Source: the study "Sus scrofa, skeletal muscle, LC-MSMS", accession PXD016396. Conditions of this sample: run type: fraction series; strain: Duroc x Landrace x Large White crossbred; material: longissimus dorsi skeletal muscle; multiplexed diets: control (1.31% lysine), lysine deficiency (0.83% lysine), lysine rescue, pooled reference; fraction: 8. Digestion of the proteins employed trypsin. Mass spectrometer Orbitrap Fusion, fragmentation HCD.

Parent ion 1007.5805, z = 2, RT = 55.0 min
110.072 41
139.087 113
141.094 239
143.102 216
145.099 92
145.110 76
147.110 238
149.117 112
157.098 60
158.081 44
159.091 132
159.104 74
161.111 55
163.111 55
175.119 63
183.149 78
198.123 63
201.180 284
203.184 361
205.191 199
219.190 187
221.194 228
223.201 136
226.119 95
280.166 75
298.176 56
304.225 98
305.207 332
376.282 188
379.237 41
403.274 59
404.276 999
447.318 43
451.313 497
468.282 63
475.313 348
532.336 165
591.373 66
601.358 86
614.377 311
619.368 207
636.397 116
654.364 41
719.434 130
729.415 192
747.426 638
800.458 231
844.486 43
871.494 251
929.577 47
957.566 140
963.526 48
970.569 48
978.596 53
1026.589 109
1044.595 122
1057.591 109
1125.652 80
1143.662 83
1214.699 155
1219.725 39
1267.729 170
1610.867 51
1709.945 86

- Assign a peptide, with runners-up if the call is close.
  [+304.2054]-VAGSQPISVAWYK[+304.2054] (prob. 99%)

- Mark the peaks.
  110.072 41 unassigned
139.087 113 unassigned
141.094 239 unassigned
143.102 216 unassigned
145.099 92 unassigned
145.110 76 unassigned
147.110 238 unassigned
149.117 112 unassigned
157.098 60 unassigned
158.081 44 unassigned
159.091 132 immonium W
159.104 74 unassigned
161.111 55 unassigned
163.111 55 unassigned
175.119 63 unassigned
183.149 78 unassigned
198.123 63 int. QP-CO
201.180 284 unassigned
203.184 361 unassigned
205.191 199 unassigned
219.190 187 unassigned
221.194 228 unassigned
223.201 136 unassigned
226.119 95 int. QP
280.166 75 int. PIS-H2O
298.176 56 int. PIS
304.225 98 unassigned
305.207 332 unassigned
376.282 188 a_1
379.237 41 unassigned
403.274 59 unassigned
404.276 999 b_1
447.318 43 a_2
451.313 497 y_1
468.282 63 int. PISVA
475.313 348 b_2
532.336 165 b_3
591.373 66 a_4
601.358 86 b_4-H2O
614.377 311 y_2
619.368 207 b_4
636.397 116 unassigned
654.364 41 unassigned
719.434 130 a_5
729.415 192 b_5-H2O
747.426 638 b_5
800.458 231 y_3
844.486 43 b_6
871.494 251 y_4
929.577 47 unassigned
957.566 140 b_7
963.526 48 unassigned
970.569 48 y_5
978.596 53 unassigned
1026.589 109 b_8-H2O
1044.595 122 b_8
1057.591 109 y_6
1125.652 80 b_9-H2O
1143.662 83 b_9
1214.699 155 b_10
1219.725 39 unassigned
1267.729 170 y_8
1610.867 51 y_12
1709.945 86 unassigned

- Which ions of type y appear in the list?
  y1, y2, y3, y4, y5, y6, y8 and y12.

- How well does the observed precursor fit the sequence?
  Theoretical m/z 1007.5827; mass error -2.2 ppm.